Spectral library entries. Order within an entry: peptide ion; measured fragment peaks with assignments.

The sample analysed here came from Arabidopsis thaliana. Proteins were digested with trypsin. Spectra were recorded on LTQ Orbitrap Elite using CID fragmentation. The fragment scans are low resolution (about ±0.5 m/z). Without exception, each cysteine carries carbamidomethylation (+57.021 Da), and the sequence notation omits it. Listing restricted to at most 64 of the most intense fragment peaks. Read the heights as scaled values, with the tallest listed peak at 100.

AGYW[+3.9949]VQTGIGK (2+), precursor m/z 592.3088
204.20	12	y2
303.18	7	?
304.33	9	?
309.35	9	?
317.61	5	?
322.17	6	?
354.39	12	?
363.41	4	?
374.48	24	y4
384.52	6	?
425.40	7	?
429.69	8	?
439.58	4	?
446.88	5	?
464.37	8	b4-H2O
466.90	4	?
473.35	5	?
475.50	45	y5
478.47	8	?
482.43	38	b4
485.30	6	?
486.31	16	?
519.42	6	?
528.39	79	y9++
539.06	12	?
539.78	6	?
542.98	7	?
546.00	23	?
551.56	4	?
553.44	5	a5
556.69	13	?
563.36	35	?
571.19	4	?
574.50	26	?
575.60	9	?
581.46	35	b5
583.35	100	precursor-H2O++
584.17	13	?
585.58	19	y6-H2O
586.66	24	?
603.61	54	y6
638.47	5	?
671.56	6	?
691.29	11	?
699.03	5	?
701.14	5	?
702.51	92	y7
707.52	8	?
709.55	13	b6
733.01	10	?
763.99	6	?
792.99	5	?
810.61	26	b7
824.96	5	?
862.76	5	?
864.24	33	?
864.99	21	?
867.60	9	b8
892.81	46	y8
962.77	17	b9-H2O
963.41	6	?
969.59	6	?
980.50	47	?
981.39	7	?
Estimated confidence: fairly high